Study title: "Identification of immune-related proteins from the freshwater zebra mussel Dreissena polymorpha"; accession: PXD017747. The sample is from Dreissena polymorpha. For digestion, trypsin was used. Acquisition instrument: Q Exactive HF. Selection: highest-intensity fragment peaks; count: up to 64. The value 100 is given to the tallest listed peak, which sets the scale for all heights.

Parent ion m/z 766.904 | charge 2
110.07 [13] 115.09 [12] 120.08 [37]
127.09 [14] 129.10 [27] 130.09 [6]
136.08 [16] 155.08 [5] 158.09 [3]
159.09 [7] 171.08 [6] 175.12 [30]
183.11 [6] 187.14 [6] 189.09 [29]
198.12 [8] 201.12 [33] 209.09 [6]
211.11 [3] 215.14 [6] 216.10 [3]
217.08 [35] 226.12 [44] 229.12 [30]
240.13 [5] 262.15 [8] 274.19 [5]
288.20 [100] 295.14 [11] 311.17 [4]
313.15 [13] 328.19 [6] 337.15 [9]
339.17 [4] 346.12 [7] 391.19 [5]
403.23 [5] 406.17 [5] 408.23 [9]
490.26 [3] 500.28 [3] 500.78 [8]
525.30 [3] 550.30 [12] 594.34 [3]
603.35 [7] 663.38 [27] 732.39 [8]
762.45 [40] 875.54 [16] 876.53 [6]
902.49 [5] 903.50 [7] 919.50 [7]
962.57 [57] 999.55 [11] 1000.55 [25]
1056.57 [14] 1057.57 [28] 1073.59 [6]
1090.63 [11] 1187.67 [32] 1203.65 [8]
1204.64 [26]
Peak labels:
y2	288.20
y8	962.57
internal-PQ	226.12
y6	762.45
Imm-F	120.08
b2	217.08
internal-SI	201.12
y10	1187.67
y1	175.12
internal-DI	229.12
a2	189.09
y5	663.38
y7	875.54
internal-PQS	313.15
y4	550.30
y9	1090.63
internal-PQS-H2O	295.14
internal-PQ-CO	198.12
b3	346.12
y9-NH3	1073.59
internal-SI-H2O	183.11
y3	403.23
y10++	594.34
internal-QS	216.10
y1-NH3	158.09
internal-PQSIV	525.30
Candidates:
#1 SEEPQSIVIFDIR: very high
Molecular formula: C68H109N17O23 | Cleavages seen: 11 of 12 | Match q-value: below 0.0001 | Taxon: Dreissena polymorpha | Order not shown by the fragments: S1-E2